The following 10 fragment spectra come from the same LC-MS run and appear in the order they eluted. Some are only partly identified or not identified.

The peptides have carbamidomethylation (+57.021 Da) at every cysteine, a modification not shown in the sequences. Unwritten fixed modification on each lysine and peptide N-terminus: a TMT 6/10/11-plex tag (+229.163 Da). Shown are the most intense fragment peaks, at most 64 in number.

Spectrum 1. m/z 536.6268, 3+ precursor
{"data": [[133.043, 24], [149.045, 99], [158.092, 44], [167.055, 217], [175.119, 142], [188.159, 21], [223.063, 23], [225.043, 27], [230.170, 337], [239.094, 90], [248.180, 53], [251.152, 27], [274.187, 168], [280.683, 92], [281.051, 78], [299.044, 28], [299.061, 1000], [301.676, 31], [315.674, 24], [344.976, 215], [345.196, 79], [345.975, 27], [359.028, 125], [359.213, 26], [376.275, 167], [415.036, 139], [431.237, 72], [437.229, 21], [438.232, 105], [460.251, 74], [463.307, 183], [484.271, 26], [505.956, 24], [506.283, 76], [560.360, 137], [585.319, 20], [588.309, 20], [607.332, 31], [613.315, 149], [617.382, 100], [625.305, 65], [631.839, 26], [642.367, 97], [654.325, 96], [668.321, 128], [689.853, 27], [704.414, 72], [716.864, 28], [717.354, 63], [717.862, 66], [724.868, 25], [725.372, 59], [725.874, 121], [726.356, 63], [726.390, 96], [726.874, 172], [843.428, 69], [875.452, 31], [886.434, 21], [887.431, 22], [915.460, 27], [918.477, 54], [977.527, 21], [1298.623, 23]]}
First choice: DRELCSGPSK picked at isotope +1
Match probability: 99%
Bonds covered: 8 of 9 | Observed mass: 1606.859 Da (M+1 peak) | Stretches of unproven order: L4-C5
Peak identities:
| m/z | ion |
|---|---|
| 133.043 | Imm-C(cam) |
| 230.170 | cleaved tag |
| 251.152 | b2^2 |
| 280.683 | y3^2 |
| 315.674 | b3^2 |
| 345.196 | b1 |
| 376.275 | y1 |
| 463.307 | y2 |
| 484.271 | b2-NH3 |
| 560.360 | y3 |
| 613.315 | b3-NH3 |
| 617.382 | y4 |
| 631.839 | y9^2 |
| 704.414 | y5 |
| 886.434 | b5-NH3 |
| 887.431 | b5-NH3 isotope |
| 977.527 | y7 |

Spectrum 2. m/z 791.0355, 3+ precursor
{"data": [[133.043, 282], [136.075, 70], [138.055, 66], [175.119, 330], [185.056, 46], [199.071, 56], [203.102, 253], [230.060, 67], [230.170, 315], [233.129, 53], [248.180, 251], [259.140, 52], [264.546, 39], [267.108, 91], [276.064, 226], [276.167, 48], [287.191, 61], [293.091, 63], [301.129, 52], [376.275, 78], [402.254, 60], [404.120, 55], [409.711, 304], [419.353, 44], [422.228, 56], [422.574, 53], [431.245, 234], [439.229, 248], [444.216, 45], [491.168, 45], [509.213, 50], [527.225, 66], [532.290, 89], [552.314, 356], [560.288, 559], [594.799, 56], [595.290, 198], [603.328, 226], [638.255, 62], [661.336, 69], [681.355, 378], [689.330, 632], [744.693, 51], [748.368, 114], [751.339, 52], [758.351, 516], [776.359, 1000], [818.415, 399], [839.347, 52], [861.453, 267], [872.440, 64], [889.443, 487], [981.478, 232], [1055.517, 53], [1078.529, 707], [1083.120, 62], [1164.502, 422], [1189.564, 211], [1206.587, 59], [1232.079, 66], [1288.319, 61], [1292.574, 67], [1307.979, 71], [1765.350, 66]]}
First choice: GGSEESLCDQPYHEIYTR picked at isotope +1
Match probability: 99%
Bonds covered: 15 of 17 | Observed mass: 2370.085 Da (M+1 peak) | Stretches of unproven order: G2-S3, C8-D9
Peak identities:
| m/z | ion |
|---|---|
| 133.043 | Imm-C(cam) |
| 136.075 | Imm-Y |
| 175.119 | y1 |
| 230.170 | cleaved tag |
| 259.140 | y2-NH3 |
| 267.108 | internal-HE |
| 276.064 | internal-CD |
| 276.167 | y2 |
| 287.191 | b1 |
| 301.129 | internal-YH |
| 404.120 | internal-CDQ |
| 409.711 | y6^2 |
| 431.245 | b3 |
| 439.229 | y3 |
| 527.225 | internal-PYHE |
| 532.290 | a4 |
| 552.314 | y4 |
| 560.288 | b4 |
| 595.290 | y9-NH3^2 |
| 661.336 | a5 |
| 681.355 | y5 |
| 689.330 | b5 |
| 748.368 | a6 |
| 758.351 | b6-H2O |
| 776.359 | b6 |
| 818.415 | y6 |
| 861.453 | a7 |
| 889.443 | b7 |
| 981.478 | y7 |
| 1078.529 | y8 |
| 1164.502 | b9 |
| 1189.564 | y9-NH3 |
| 1206.587 | y9 |

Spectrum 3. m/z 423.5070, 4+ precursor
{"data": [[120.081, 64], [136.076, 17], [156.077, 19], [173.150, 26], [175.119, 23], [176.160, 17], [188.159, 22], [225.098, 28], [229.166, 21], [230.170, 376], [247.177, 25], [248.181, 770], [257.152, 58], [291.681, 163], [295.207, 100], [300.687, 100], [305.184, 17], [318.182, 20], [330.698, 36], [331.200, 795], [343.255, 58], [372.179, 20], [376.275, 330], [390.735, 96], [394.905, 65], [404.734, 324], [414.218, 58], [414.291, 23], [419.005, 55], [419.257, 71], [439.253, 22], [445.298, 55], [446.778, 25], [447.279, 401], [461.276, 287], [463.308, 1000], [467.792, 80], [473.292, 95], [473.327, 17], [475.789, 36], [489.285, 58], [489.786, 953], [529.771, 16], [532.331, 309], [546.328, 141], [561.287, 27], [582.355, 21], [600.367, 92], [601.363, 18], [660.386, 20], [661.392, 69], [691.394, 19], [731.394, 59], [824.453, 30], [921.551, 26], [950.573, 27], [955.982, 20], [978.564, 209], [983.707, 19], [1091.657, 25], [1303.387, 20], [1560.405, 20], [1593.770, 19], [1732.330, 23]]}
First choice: SP(ox)AVLHLQHSK
Match probability: 25%
Observed mass: 1689.999 Da
Peak identities:
| m/z | ion |
|---|---|
| 225.098 | internal-HS |
| 230.170 | cleaved tag |
| 291.681 | y3-H2O^2 |
| 300.687 | y3^2 |
| 376.275 | y1 |
| 419.005 | prec-H2O^4 |
| 419.257 | prec-NH3^4 |
| 439.253 | b10^3 |
| 445.298 | y2-H2O |
| 463.308 | y2 |
| 473.292 | a3 |
| 489.786 | y6^2 |
| 546.328 | b8^2 |
| 582.355 | b4-H2O |
| 600.367 | b4 |
| 978.564 | y6 |
| 1091.657 | b8 |

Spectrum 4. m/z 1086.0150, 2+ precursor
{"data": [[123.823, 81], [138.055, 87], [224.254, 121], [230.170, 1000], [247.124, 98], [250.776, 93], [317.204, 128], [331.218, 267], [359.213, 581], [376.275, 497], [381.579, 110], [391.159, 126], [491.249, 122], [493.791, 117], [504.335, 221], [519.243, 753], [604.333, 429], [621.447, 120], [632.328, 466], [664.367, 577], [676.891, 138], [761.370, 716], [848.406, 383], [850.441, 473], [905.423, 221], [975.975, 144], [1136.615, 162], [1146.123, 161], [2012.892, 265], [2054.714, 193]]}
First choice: ECIESGPGCTWCQK picked at isotope +1
Match probability: 99%
Bonds covered: 10 of 13 | Observed mass: 2170.015 Da (M+1 peak) | Stretches of unproven order: P7-T10
Peak identities:
| m/z | ion |
|---|---|
| 230.170 | cleaved tag |
| 331.218 | a1 |
| 359.213 | b1 |
| 376.275 | y1 |
| 491.249 | a2 |
| 504.335 | y2 |
| 519.243 | b2 |
| 604.333 | a3 |
| 632.328 | b3 |
| 664.367 | y3 |
| 761.370 | b4 |
| 848.406 | b5 |
| 850.441 | y4 |
| 905.423 | b6 |

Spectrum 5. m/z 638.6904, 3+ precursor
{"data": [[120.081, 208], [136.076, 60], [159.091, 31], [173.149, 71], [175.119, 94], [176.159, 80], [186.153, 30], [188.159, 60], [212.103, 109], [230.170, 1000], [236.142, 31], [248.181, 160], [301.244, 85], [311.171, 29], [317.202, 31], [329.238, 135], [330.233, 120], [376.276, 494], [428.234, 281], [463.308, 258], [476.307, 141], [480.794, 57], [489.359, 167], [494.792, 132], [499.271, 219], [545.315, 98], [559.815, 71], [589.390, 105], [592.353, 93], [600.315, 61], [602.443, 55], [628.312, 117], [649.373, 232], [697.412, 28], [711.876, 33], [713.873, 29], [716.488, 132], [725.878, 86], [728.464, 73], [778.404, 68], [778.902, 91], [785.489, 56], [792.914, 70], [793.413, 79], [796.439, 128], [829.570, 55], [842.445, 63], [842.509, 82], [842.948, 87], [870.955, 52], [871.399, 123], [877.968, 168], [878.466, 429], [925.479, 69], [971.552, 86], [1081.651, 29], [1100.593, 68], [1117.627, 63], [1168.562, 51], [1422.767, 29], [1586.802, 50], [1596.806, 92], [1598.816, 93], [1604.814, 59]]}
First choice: VFIRGGEEFGESK picked at isotope +1
Match probability: 99%
Bonds covered: 10 of 12 | Observed mass: 1913.049 Da (M+1 peak) | Stretches of unproven order: G5-E7
Peak identities:
| m/z | ion |
|---|---|
| 120.081 | Imm-F |
| 230.170 | cleaved tag |
| 301.244 | a1 |
| 329.238 | b1 |
| 376.276 | y1 |
| 463.308 | y2 |
| 476.307 | b2 |
| 494.792 | b7^2 |
| 589.390 | b3 |
| 592.353 | y3 |
| 649.373 | y4 |
| 725.878 | b11^2 |
| 728.464 | b4-NH3 |
| 785.489 | b5-NH3 |
| 792.914 | y12^2 |
| 793.413 | y12^2 isotope |
| 796.439 | y5 |
| 842.509 | b6-NH3 |
| 925.479 | y6 |
| 971.552 | b7-NH3 |
| 1100.593 | b8-NH3 |
| 1117.627 | b8 |
| 1168.562 | y9 |

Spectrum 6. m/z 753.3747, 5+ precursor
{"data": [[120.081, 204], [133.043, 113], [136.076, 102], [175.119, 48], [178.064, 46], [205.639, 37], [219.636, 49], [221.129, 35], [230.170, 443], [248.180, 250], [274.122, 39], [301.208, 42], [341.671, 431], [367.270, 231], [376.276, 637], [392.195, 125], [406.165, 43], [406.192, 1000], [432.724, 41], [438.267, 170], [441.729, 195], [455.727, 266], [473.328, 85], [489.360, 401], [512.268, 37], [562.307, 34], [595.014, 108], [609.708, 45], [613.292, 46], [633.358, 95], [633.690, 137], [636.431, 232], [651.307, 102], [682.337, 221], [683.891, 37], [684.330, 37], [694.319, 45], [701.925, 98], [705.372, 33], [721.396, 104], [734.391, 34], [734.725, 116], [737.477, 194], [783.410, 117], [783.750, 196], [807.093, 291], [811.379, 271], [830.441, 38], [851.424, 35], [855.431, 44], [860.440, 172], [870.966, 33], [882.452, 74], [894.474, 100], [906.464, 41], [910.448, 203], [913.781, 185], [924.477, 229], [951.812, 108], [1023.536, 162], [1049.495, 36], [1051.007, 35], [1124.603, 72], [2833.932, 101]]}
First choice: AHEDEVLCCAFSTDDRFIATCSVDKK picked at isotope +1
Match probability: 25%
Also possible: AHEDEVLCCAFSTDDR(cit)FIATCSVDKK - 10%
The 1 Da shift has two readings: isotope or deamidation.
Observed mass: 3761.837 Da (M+1 peak)
Peak identities for the first candidate:
| m/z | ion |
|---|---|
| 120.081 | Imm-F |
| 133.043 | Imm-C(cam) |
| 219.636 | b2^2 |
| 230.170 | cleaved tag |
| 274.122 | internal-LC |
| 301.208 | b1 |
| 341.671 | b4^2 |
| 367.270 | y2^2 |
| 376.276 | y1 |
| 406.192 | b5^2 |
| 438.267 | b2 |
| 455.727 | b6^2 |
| 512.268 | b7^2 |
| 595.014 | y11^3 |
| 633.358 | y12^3 |
| 633.690 | y12^3 isotope |
| 682.337 | b4 |
| 683.891 | y8^2 |
| 734.391 | y15^3 |
| 734.725 | y15^3 isotope |
| 783.410 | y16^3 |
| 783.750 | y16^3 isotope |
| 807.093 | y17^3 |
| 811.379 | b5 |
| 860.440 | y18^3 |
| 882.452 | a6 |
| 910.448 | b6 |
| 913.781 | y19^3 |
| 1023.536 | b7 |

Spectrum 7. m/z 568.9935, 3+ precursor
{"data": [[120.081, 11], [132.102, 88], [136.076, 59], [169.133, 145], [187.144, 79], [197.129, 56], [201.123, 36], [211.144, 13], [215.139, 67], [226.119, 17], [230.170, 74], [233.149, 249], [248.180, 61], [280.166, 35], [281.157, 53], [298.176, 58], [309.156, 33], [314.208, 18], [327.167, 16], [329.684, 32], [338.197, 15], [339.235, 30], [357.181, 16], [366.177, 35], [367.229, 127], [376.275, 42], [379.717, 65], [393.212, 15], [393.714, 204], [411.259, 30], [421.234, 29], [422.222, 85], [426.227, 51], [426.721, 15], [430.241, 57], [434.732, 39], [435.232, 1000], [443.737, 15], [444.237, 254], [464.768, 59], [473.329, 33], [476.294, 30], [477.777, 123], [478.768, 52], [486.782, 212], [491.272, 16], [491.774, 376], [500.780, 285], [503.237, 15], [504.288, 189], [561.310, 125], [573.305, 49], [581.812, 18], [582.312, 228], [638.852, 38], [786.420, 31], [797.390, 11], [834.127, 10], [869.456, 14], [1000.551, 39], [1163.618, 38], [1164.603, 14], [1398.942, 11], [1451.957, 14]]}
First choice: HHGPQTLYLPVTL
Match probability: 99%
Bonds covered: 11 of 12 | Observed mass: 1703.959 Da | Cleavage: one end was not made by the enzyme | Stretches of unproven order: P10-V11
Peak identities:
| m/z | ion |
|---|---|
| 132.102 | y1 |
| 136.076 | Imm-Y |
| 169.133 | internal-PV-CO |
| 197.129 | internal-PV |
| 201.123 | internal-VT |
| 211.144 | internal-LP |
| 215.139 | y2-H2O |
| 226.119 | internal-PQ |
| 230.170 | cleaved tag |
| 233.149 | y2 |
| 280.166 | internal-PVT-H2O |
| 281.157 | b3^2 |
| 298.176 | internal-PVT |
| 309.156 | internal-PQT-H2O |
| 314.208 | y3-H2O |
| 327.167 | internal-PQT |
| 329.684 | b4^2 |
| 339.235 | a1 |
| 367.229 | b1 |
| 393.714 | b5^2 |
| 411.259 | y4-H2O |
| 435.232 | b6-H2O^2 |
| 444.237 | b6^2 |
| 476.294 | a2 |
| 491.774 | b7-H2O^2 |
| 500.780 | b7^2 |
| 504.288 | b2 |
| 561.310 | b3 |
| 573.305 | b8-H2O^2 |
| 582.312 | b8^2 |
| 638.852 | b9^2 |
| 786.420 | b5 |
| 869.456 | b6-H2O |
| 1000.551 | b7 |
| 1163.618 | b8 |

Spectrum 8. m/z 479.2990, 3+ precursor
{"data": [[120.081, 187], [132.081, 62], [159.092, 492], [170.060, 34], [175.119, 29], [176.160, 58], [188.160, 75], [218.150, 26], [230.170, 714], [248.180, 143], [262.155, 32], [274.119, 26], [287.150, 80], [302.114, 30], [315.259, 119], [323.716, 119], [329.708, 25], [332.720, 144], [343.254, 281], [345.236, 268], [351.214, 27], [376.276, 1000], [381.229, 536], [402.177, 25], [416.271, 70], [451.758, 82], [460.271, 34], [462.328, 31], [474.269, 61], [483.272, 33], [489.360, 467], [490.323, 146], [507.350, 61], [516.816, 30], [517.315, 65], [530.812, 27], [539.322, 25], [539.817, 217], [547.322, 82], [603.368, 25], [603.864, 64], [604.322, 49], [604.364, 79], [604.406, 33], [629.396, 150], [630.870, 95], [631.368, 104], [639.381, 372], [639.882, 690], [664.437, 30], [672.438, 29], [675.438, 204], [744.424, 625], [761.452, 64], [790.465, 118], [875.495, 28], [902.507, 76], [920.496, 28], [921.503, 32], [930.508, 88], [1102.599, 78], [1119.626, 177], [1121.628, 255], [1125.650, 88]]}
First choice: LFRDWIK
Match probability: 99%
Bonds covered: 6 of 6 | Observed mass: 1434.875 Da | Cleavage: one end was not made by the enzyme | Stretches of unproven order: none
Peak identities:
| m/z | ion |
|---|---|
| 120.081 | Imm-F |
| 159.092 | Imm-W |
| 230.170 | cleaved tag |
| 274.119 | internal-DW-CO |
| 302.114 | internal-DW |
| 315.259 | a1 |
| 323.716 | b3^2 |
| 329.708 | y3-NH3^2 |
| 343.254 | b1 |
| 376.276 | y1 |
| 381.229 | b4^2 |
| 462.328 | a2 |
| 474.269 | b5^2 |
| 489.360 | y2 |
| 490.323 | b2 |
| 530.812 | b6^2 |
| 547.322 | y6^2 |
| 629.396 | b3-NH3 |
| 675.438 | y3 |
| 744.424 | b4-NH3 |
| 761.452 | b4 |
| 790.465 | y4 |
| 930.508 | b5-NH3 |

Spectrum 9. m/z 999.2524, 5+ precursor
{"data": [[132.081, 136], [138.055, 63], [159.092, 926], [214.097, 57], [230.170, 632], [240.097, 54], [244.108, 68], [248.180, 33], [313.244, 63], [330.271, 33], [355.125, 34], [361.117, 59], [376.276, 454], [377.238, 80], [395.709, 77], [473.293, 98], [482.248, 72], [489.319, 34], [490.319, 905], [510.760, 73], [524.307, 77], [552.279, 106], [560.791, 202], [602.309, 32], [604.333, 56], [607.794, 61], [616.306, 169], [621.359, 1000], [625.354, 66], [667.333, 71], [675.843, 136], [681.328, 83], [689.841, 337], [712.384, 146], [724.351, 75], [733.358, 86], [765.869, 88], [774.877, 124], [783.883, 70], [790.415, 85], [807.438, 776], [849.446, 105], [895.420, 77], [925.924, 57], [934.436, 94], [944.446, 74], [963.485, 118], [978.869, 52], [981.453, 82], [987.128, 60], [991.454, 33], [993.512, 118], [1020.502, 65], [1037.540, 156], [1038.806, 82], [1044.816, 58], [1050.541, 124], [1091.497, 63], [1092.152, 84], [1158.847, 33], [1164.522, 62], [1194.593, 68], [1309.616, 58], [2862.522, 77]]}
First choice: FFTSHNGM(ox)QFSTWDNDNDKFEGNCAEQDGSGWWMNK picked at isotope +1
Match probability: 70%
Also possible: FFTSHNGMQFSTW(ox)DNDNDKFEGNCAEQDGSGWWMNK picked at isotope +1 - 10%
Too few site-determining ions to place the modification firmly.
Observed mass: 4991.226 Da (M+1 peak)
Peak identities for the first candidate:
| m/z | ion |
|---|---|
| 159.092 | Imm-W |
| 230.170 | cleaved tag |
| 244.108 | internal-GW |
| 361.117 | internal-CAE |
| 376.276 | y1 |
| 377.238 | b1 |
| 395.709 | y4-NH3^2 |
| 473.293 | y2-NH3 |
| 482.248 | b6^2 |
| 490.319 | y2 |
| 510.760 | b7^2 |
| 524.307 | b2 |
| 604.333 | y3-NH3 |
| 621.359 | y3 |
| 625.354 | b3 |
| 712.384 | b4 |
| 790.415 | y4-NH3 |
| 807.438 | y4 |
| 849.446 | b5 |
| 963.485 | b6 |
| 993.512 | y5 |
| 1020.502 | b7 |
| 1050.541 | y6 |
| 1194.593 | y8 |
| 1309.616 | y9 |

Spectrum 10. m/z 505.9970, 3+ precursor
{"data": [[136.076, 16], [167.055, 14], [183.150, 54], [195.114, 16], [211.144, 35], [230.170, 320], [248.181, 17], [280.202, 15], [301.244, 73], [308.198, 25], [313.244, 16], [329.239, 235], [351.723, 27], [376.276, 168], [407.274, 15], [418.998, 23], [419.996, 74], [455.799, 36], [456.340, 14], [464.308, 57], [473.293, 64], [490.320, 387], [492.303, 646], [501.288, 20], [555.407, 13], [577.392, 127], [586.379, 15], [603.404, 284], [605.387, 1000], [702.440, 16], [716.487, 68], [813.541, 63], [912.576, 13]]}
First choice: VYIPPIINK picked at isotope +1
Match probability: 99%
Bonds covered: 8 of 8 | Observed mass: 1514.969 Da (M+1 peak) | Stretches of unproven order: none
Peak identities:
| m/z | ion |
|---|---|
| 136.076 | Imm-Y |
| 183.150 | internal-IP-CO |
| 195.114 | internal-PP |
| 211.144 | internal-IP |
| 230.170 | cleaved tag |
| 301.244 | a1 |
| 308.198 | internal-IPP |
| 329.239 | b1 |
| 376.276 | y1 |
| 407.274 | y5^2 |
| 455.799 | y6^2 |
| 464.308 | a2 |
| 473.293 | y2-NH3 |
| 490.320 | y2 |
| 492.303 | b2 |
| 577.392 | a3 |
| 586.379 | y3-NH3 |
| 603.404 | y3 |
| 605.387 | b3 |
| 702.440 | b4 |
| 716.487 | y4 |
| 813.541 | y5 |
| 912.576 | b6 |

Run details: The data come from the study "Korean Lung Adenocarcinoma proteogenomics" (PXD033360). The material is from Homo sapiens. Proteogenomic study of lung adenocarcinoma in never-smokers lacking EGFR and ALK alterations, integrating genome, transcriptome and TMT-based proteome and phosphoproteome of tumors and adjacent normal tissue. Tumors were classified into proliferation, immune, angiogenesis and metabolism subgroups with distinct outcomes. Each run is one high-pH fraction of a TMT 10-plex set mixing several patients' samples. Recorded for this sample: material: lung tissue; clinical group: never-smoker lung adenocarcinoma without EGFR or ALK alteration; extract: tryptic peptides, high-pH reversed-phase fraction, global proteome; fraction: 6. Digest: trypsin. MS/MS on Q Exactive, fragmentation by HCD.